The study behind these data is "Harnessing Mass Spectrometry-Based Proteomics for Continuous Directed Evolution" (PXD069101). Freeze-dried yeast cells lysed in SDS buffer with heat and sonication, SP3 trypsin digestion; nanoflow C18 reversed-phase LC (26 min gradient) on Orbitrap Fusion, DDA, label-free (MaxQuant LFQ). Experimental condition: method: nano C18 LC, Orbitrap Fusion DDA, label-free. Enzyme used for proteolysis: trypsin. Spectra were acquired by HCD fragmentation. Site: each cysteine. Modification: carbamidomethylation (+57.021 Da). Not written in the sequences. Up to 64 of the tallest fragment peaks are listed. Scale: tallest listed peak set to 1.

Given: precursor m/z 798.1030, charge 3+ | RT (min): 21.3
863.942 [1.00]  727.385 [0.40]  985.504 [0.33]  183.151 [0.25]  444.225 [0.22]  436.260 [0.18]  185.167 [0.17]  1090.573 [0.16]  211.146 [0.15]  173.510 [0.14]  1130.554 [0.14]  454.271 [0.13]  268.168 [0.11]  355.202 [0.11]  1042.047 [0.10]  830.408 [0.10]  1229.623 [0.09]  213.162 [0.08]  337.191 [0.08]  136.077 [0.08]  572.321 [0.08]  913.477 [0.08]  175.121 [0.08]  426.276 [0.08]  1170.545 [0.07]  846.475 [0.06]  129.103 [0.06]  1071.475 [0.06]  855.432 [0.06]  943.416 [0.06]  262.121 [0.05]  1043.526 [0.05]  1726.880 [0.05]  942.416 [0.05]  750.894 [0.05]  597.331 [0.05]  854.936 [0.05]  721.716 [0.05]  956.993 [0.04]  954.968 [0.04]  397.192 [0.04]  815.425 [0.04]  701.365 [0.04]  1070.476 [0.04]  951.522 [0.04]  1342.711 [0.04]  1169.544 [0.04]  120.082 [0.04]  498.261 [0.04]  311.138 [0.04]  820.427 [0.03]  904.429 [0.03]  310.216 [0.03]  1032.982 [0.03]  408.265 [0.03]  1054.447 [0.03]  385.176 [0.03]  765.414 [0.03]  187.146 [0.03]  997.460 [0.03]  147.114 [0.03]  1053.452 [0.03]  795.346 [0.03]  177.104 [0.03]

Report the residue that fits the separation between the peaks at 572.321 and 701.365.
Gap 129.044: glutamate (E), residue mass 129.043.

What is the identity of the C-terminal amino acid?
Arginine, symbol R.

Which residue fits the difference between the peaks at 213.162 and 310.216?
The gap is 97.054, which matches proline (P), residue mass 97.053.

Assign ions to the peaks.
175.121 = y1, 444.225 = y4, 572.321 = y5, 701.365 = y6, 830.408 = y7, 1043.526 = y9, 1130.554 = y10, 1229.623 = y11, 1342.711 = y12, 750.894 = y14 2+, 1726.880 = y16, 863.942 = y16 2+, 913.477 = y17 2+, 956.993 = y18 2+, 985.504 = y19 2+, 1042.047 = y20 2+, 1090.573 = y21 2+, 727.385 = y21 3+, 213.162 = b2, 310.216 = b3, 854.936 = y16-H2O 2+, 855.432 = y16-NH3 2+, 185.167 = a2, 183.151 = int LP-CO, 211.146 = int LP, 268.168 = int PLG, 337.191 = int EKP-H2O, 355.202 = int EKP, 385.176 = int PEGT, 454.271 = int PLGSV, 498.261 = int PEGTI, 597.331 = int PEGTIV

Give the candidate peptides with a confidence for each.
VLPLGSVPEGTIVSNVEEKPGDR (99%)